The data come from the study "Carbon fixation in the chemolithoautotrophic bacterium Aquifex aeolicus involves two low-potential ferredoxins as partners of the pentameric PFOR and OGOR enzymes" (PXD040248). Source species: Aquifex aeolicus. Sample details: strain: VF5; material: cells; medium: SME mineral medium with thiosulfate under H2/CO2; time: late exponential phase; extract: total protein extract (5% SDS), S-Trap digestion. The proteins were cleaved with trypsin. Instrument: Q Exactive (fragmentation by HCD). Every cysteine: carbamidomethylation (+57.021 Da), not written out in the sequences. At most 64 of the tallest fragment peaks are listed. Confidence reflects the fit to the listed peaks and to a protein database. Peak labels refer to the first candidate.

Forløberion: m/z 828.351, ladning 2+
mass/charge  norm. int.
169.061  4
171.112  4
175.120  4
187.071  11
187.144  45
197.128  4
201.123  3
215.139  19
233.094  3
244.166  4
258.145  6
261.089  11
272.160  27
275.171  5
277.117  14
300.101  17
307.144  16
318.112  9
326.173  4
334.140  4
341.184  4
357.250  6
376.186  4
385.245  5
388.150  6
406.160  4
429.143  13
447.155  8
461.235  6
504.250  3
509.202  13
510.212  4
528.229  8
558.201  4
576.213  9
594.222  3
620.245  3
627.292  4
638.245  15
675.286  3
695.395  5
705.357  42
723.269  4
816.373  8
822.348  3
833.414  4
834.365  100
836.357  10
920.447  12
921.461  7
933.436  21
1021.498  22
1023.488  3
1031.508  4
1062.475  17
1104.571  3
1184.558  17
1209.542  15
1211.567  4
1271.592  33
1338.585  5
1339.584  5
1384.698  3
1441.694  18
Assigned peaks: y2+ = 307.144; y4+ = 509.202; y5+ = 638.245; y7+ = 834.365; y8+ = 933.436; y9+ = 1062.475; y10+ = 1209.542; y11+ = 1338.585; b2+ = 187.071; b3+ = 318.112; b4+ = 447.155; b5+ = 594.222; b6+ = 723.269; b2-H2O+ = 169.061; b3-H2O+ = 300.101; b4-H2O+ = 429.143; b5-H2O+ = 576.213; internal-VP = 197.128; internal-ME-CO = 233.094; internal-ME = 261.089; internal-EF = 277.117; internal-EVP = 326.173; internal-FEV = 376.186; internal-EFE-H2O = 388.150; internal-EFE = 406.160; internal-PVESD = 528.229; y11+ M+1 = 1339.584
Best hit: EGMEFEVPVESDCK
Confidence in the match: 99%
Chemical formula: C69H106N16O27S2 | Taxon: Aquifex aeolicus